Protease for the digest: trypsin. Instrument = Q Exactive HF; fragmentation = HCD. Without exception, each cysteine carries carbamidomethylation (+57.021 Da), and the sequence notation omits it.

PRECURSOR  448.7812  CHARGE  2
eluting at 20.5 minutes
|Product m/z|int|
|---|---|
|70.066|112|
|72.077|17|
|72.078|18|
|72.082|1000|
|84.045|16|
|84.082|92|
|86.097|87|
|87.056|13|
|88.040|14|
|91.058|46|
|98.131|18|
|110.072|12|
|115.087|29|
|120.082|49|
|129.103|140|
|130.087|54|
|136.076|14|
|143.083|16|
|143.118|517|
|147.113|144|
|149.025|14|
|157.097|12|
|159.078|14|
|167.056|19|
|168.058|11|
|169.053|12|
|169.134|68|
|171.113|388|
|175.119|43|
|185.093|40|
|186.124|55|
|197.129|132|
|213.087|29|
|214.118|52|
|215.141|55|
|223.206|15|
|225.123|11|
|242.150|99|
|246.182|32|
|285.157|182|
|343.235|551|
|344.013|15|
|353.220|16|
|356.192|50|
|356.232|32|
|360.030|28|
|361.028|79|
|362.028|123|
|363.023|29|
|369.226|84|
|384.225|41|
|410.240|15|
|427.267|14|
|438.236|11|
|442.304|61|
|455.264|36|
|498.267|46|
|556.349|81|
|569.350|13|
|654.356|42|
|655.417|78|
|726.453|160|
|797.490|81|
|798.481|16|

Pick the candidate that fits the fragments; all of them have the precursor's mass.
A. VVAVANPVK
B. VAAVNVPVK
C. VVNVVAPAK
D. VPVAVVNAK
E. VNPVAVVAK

Result: B, VAAVNVPVK.

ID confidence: 0.99
Labelled peaks: [(147.11, "y(1)"), (246.18, "y(2)"), (343.24, "y(3)"), (442.30, "y(4)"), (556.35, "y(5)"), (655.42, "y(6)"), (726.45, "y(7)"), (797.49, "y(8)"), (171.11, "b(2)"), (242.15, "b(3)"), (455.26, "b(5)"), (129.10, "y(1)-H2O"), (130.09, "y(1)-NH3"), (438.24, "b(5)-NH3"), (143.12, "a(2)"), (427.27, "a(5)"), (115.09, "internal AA-CO"), (143.08, "internal AA"), (169.13, "internal VP-CO"), (186.12, "internal VN-CO"), (197.13, "internal VP"), (214.12, "internal VN"), (285.16, "internal AVN"), (356.19, "internal AAVN"), (384.23, "internal AVNV"), (410.24, "internal VNVP"), (70.07, "Imm-P"), (72.08, "Imm-V"), (84.08, "Imm-K-NH3"), (87.06, "Imm-N")]